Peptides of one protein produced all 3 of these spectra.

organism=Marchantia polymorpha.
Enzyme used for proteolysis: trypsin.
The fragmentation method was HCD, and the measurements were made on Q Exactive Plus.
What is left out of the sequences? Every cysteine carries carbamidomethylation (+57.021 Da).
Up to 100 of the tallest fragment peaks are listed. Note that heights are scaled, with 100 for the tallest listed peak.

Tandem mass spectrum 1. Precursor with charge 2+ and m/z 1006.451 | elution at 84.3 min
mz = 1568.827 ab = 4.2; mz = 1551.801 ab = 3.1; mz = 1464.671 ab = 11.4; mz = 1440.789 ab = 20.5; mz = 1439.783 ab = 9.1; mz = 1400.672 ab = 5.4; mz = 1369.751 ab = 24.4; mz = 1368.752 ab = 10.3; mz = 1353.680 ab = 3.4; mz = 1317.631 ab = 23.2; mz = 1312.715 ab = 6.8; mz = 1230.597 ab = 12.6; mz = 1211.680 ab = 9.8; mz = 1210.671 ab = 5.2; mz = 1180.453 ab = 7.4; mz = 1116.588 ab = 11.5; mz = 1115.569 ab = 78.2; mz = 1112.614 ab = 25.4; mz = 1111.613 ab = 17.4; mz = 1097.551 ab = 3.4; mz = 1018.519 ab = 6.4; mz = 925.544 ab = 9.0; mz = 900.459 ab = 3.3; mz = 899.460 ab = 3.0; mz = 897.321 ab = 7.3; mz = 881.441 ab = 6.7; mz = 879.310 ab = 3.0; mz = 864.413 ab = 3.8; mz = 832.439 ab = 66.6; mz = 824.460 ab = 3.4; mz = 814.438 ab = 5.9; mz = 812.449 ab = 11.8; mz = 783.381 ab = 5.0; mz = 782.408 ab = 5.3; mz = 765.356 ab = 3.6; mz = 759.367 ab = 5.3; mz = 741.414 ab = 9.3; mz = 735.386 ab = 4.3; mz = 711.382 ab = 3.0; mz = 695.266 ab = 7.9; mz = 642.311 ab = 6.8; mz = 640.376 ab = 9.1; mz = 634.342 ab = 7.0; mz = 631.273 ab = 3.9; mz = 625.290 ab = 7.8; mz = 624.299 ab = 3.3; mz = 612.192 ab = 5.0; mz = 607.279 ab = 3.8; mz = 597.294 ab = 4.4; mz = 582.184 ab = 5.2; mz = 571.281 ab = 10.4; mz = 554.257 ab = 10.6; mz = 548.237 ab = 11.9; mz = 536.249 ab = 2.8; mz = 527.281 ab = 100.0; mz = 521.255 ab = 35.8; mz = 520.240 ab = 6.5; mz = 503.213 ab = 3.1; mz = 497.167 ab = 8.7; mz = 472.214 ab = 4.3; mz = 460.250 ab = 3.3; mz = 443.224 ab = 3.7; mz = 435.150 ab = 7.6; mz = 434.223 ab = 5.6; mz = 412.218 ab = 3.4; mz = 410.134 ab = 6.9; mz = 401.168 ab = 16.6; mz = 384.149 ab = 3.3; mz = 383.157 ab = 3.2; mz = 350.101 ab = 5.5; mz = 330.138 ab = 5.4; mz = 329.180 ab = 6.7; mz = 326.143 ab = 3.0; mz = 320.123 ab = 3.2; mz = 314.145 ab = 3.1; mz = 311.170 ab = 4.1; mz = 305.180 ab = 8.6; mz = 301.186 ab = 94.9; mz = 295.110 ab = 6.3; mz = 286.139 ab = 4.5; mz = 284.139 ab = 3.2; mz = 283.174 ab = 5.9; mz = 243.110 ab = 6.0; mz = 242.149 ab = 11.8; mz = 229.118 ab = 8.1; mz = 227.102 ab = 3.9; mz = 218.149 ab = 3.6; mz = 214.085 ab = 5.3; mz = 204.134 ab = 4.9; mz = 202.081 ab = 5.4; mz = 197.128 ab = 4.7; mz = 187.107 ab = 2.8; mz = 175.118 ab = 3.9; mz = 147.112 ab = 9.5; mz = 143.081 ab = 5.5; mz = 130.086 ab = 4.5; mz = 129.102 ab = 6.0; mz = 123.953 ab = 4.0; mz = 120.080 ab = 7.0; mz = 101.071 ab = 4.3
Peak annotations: 147.112 [y1+]; 218.149 [y2+]; 305.180 [y3+]; 434.223 [y4+]; 521.255 [y5+]; 634.342 [y6+]; 735.386 [y7+]; 832.439 [y8+]; 1018.519 [y9+]; 1115.569 [y10+]; 1230.597 [y11+]; 1317.631 [y12+]; 1464.671 [y13+]; 286.139 [b3+]; 401.168 [b4+]; 548.237 [b5+]; 695.266 [b6+]; 897.321 [b8+]; 1180.453 [b10+]; 129.102 [y1-H2O+]; 130.086 [y1-NH3+]; 1097.551 [y10-H2O+]; 1400.672 [y13-CH4SO+]; 383.157 [b4-H2O+]; 631.273 [b6-CH4SO+]; 879.310 [b8-H2O+]; 520.240 [a5+]; 350.101 [internal-M[+15.9949]SD]; 410.134 [internal-DFM[+15.9949]]; 497.167 [internal-DFM[+15.9949]S]; 120.080 [imm(F)]
Likeliest peptide: GDIDFM[+15.9949]SDPWPTISESAK
Conf.: 99%
Could also be: none found
Likely also present: AAVSNQAGTVWLATIPEPGK, charge 2, m/z 1005.54; its peaks: 143.081 [b2+]; 204.134 [y2+]; 242.149 [b3+]; 301.186 [y3+]; 329.180 [b4+]; 443.224 [b5+]; 527.281 [y5+]; 571.281 [b6+]; 741.414 [y7+]; 812.449 [y8+]; 899.460 [b10+]; 1111.613 [y10+]; 1368.752 [y13+]; 1439.783 [y14+]

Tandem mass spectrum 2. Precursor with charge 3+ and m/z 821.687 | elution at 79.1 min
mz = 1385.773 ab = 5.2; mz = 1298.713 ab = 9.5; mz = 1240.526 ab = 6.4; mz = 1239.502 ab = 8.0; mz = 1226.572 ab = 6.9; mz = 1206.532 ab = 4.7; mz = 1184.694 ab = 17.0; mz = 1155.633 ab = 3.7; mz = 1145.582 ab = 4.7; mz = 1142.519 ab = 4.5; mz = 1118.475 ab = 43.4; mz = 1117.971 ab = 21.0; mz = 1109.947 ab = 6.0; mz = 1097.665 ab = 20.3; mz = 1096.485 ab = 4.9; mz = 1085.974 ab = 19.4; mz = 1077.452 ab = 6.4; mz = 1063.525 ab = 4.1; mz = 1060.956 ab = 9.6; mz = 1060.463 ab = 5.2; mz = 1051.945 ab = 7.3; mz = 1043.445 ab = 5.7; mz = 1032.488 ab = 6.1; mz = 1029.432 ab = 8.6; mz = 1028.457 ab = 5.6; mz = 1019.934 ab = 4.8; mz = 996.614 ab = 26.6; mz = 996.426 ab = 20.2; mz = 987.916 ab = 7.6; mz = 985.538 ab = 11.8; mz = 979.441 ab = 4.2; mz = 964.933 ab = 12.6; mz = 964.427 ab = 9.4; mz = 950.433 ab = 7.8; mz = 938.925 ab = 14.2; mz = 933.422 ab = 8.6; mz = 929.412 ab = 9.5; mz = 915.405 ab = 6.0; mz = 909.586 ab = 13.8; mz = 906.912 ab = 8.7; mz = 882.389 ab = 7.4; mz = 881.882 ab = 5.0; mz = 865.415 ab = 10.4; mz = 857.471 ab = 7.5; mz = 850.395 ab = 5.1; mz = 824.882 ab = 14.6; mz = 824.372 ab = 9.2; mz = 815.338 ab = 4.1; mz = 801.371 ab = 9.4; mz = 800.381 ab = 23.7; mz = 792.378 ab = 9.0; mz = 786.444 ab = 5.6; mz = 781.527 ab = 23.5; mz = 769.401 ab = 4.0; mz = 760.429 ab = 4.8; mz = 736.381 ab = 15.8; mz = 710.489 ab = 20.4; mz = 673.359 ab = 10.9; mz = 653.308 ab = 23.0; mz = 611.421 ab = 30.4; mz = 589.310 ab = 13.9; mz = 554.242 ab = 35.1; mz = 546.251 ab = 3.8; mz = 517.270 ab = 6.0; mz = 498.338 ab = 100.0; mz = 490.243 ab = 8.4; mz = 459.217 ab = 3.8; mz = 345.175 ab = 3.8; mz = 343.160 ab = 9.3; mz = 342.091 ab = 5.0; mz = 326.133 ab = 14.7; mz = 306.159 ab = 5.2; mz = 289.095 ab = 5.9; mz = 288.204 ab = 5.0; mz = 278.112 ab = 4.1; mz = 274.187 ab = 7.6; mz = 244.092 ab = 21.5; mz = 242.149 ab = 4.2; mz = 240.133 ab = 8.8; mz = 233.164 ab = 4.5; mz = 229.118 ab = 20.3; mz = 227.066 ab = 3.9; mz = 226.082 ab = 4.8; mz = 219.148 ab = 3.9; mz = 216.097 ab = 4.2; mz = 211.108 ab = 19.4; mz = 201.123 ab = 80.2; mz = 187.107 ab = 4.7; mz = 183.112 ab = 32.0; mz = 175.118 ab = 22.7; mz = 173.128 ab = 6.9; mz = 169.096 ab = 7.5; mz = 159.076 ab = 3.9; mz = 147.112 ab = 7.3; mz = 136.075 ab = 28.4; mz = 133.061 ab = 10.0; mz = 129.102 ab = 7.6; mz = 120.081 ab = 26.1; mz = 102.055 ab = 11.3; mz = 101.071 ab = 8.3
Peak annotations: 175.118 [y1+]; 306.159 [y2+]; 554.242 [y4+]; 653.308 [y5+]; 800.381 [y6+]; 929.412 [y7+]; 1043.445 [y8+]; 1206.532 [y9+]; 824.372 [y13++]; 881.882 [y14++]; 938.925 [y15++]; 996.426 [y16++]; 1060.463 [y17++]; 1117.971 [y18++]; 229.118 [b2+]; 1029.432 [b9+]; 1142.519 [b10+]; 490.243 [y4-CH4SO+]; 589.310 [y5-CH4SO+]; 736.381 [y6-CH4SO+]; 906.912 [y15-CH4SO++]; 964.427 [y16-CH4SO++]; 987.916 [y16-NH3++]; 1028.457 [y17-CH4SO++]; 1051.945 [y17-NH3++]; 1085.974 [y18-CH4SO++]; 211.108 [b2-H2O+]; 326.133 [b3-H2O+]; 1239.502 [b11-H2O+]; 1240.526 [b11-NH3+]; 102.055 [a1+]; 201.123 [a2+]; 343.160 [internal-VDQ]; 101.071 [imm(Q)]; 120.081 [imm(F)]; 136.075 [imm(Y)]; 882.389 [y14++ isotope]; 964.933 [y16-CH4SO++ isotope]; 1060.956 [y17++ isotope]; 1118.475 [y18++ isotope]
Likeliest peptide: EVDQDNDGRIDYNEFVTM[+15.9949]MR
Conf.: 90%
Could also be: EVDQDNDGRIDYNEFVTMM[+15.9949]R, 10%
Same sequence; the site is what is uncertain.
Likely also present: SLGTEGIQAIGVAGDVR, charge 2, m/z 821.94; its peaks: 274.187 [y2+]; 517.270 [y5+]; 673.359 [y7+]; 786.444 [y8+]; 985.538 [y10+]

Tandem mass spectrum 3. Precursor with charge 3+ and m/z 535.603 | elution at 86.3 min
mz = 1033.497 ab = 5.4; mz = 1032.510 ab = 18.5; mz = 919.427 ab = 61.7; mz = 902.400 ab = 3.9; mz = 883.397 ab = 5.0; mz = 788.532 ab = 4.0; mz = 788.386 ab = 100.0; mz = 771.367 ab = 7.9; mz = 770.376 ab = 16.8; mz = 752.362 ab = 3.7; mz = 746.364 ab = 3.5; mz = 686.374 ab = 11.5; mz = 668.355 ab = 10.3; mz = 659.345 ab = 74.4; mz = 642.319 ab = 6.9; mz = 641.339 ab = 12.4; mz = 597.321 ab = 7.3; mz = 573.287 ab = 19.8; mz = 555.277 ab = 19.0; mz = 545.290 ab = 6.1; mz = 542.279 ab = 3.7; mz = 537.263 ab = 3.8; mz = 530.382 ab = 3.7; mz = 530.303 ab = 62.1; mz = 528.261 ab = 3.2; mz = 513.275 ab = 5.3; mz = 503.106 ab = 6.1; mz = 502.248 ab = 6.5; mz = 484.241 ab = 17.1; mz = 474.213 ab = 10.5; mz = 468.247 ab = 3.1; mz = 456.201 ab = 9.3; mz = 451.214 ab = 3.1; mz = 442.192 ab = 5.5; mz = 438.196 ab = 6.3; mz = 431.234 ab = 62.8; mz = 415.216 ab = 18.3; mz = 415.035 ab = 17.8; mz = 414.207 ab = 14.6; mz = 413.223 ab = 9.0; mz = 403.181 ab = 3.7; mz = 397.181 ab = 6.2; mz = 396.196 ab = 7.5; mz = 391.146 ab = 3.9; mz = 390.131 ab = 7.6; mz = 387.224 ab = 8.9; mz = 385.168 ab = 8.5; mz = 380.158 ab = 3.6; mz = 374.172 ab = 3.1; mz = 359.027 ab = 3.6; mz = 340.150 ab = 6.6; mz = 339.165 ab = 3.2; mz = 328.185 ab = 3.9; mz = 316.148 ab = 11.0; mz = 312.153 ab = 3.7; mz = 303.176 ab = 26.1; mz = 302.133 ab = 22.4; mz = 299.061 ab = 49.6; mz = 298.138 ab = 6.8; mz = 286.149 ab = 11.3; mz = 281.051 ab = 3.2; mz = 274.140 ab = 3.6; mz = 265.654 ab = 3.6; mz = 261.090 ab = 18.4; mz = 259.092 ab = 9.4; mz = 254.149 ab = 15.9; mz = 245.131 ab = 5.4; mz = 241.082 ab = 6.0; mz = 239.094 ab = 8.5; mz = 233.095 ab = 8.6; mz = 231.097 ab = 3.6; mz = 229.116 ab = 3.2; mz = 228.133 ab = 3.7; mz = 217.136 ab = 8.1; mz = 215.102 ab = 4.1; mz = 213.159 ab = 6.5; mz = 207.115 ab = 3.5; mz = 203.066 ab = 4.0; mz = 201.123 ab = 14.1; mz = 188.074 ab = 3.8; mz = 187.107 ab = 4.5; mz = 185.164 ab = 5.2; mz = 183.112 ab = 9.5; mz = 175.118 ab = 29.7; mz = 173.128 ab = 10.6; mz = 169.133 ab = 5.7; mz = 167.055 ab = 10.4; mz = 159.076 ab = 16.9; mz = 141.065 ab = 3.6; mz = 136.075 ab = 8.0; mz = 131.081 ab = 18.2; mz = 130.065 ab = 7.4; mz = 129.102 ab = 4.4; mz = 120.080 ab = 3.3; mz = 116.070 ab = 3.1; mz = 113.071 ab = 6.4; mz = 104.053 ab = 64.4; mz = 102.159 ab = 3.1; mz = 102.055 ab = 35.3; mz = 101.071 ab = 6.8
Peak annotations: 175.118 [y1+]; 303.176 [y2+]; 431.234 [y3+]; 530.303 [y4+]; 265.654 [y4++]; 659.345 [y5+]; 788.386 [y6+]; 919.427 [y7+]; 1032.510 [y8+]; 159.076 [b2+]; 474.213 [b5+]; 573.287 [b6+]; 686.374 [b7+]; 286.149 [y2-NH3+]; 413.223 [y3-H2O+]; 414.207 [y3-NH3+]; 513.275 [y4-NH3+]; 641.339 [y5-H2O+]; 642.319 [y5-NH3+]; 770.376 [y6-H2O+]; 771.367 [y6-NH3+]; 902.400 [y7-NH3+]; 451.214 [y7-H2O++]; 141.065 [b2-H2O+]; 254.149 [b3-H2O+]; 555.277 [b6-H2O+]; 668.355 [b7-H2O+]; 131.081 [a2+]; 545.290 [a6+]; 173.128 [internal-SL-CO]; 183.112 [internal-SL-H2O]; 185.164 [internal-VL-CO]; 187.107 [internal-DV-CO]; 201.123 [internal-SL]; 203.066 [internal-SD]; 213.159 [internal-VL]; 215.102 [internal-DV]; 217.136 [internal-LM-CO]; 228.133 [internal-VQ]; 229.116 [internal-EV]; 231.097 [internal-EE-CO]; 233.095 [internal-ME-CO]; 241.082 [internal-EE-H2O]; 245.131 [internal-LM]; 259.092 [internal-EE]; 261.090 [internal-ME]; 298.138 [internal-LSD-H2O]; 302.133 [internal-SDV]; 316.148 [internal-LSD]; 328.185 [internal-DVL]; 374.172 [internal-LME]; 390.131 [internal-MEE]; 403.181 [internal-SLSD]; 415.216 [internal-LSDV]; 101.071 [imm(Q)]; 102.055 [imm(E)]; 104.053 [imm(M)]
Likeliest peptide: ASLSDVLMEEVQQR
Conf.: 99%
Could also be: none found

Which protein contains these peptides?
non-specific serine/threonine protein kinase (AXG93_3960s1100, A0A176VIS6).

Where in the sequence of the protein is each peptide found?
GDIDFMSDPWPTISESAK (380-397), EVDQDNDGRIDYNEFVTMMR (583-602), ASLSDVLMEEVQQR (619-632).

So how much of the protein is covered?
Of the 654 residues in the protein, the peptides cover 52, or 8%.